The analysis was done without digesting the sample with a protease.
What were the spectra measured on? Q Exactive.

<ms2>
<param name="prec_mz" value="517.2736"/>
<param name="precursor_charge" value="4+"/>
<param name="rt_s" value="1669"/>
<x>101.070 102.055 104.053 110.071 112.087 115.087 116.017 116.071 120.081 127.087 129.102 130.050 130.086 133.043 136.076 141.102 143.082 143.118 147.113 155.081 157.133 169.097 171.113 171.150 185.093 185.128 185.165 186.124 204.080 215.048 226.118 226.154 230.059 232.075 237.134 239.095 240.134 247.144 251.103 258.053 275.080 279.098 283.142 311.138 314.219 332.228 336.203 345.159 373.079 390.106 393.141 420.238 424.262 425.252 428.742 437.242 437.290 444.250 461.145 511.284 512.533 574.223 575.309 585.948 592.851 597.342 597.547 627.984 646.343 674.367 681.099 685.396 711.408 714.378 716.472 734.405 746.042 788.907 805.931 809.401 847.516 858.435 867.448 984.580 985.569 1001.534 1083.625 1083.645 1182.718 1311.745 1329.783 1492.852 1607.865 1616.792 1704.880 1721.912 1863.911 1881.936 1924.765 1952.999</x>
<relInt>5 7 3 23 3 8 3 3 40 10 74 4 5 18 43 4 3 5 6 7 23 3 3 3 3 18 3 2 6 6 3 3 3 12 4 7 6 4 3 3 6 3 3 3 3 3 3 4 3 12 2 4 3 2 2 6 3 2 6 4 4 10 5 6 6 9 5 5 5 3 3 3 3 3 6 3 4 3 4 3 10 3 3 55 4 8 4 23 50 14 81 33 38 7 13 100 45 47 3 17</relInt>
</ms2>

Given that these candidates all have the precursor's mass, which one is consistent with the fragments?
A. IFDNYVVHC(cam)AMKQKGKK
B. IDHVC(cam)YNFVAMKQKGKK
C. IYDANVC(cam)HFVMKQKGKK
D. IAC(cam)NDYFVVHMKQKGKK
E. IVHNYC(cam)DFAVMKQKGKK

Candidate D. Matched b and y ions per candidate: 6 for A, 6 for B, 6 for C, 18 for D and 6 for E.

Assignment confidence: confident
Fragment annotation: {"101.070": "Q immonium", "104.053": "M immonium", "110.071": "H immonium", "120.081": "F immonium", "129.102": "y_1-H2O", "130.086": "y_1-NH3", "133.043": "C(cam) immonium", "136.076": "Y immonium", "147.113": "y_1", "157.133": "a_2", "185.128": "b_2", "186.124": "internal KG", "204.080": "internal AC(cam)-CO", "232.075": "internal AC(cam)", "237.134": "internal VH", "247.144": "internal FV", "251.103": "internal DY-CO", "275.080": "internal C(cam)N", "279.098": "internal DY", "283.142": "internal YF-CO", "311.138": "internal YF", "314.219": "y_3-H2O", "332.228": "y_3", "336.203": "internal VVH", "345.159": "b_3", "390.106": "internal C(cam)ND", "393.141": "internal NDY", "424.262": "y_7++", "461.145": "internal AC(cam)ND", "574.223": "b_5", "627.984": "y_15+++", "716.472": "y_6", "847.516": "y_7", "984.580": "y_8", "1083.645": "y_9", "1182.718": "y_10", "1329.783": "y_11", "1492.852": "y_12", "1607.865": "y_13", "1704.880": "y_14-NH3", "1721.912": "y_14", "1863.911": "y_15-H2O", "1881.936": "y_15", "1952.999": "y_16"}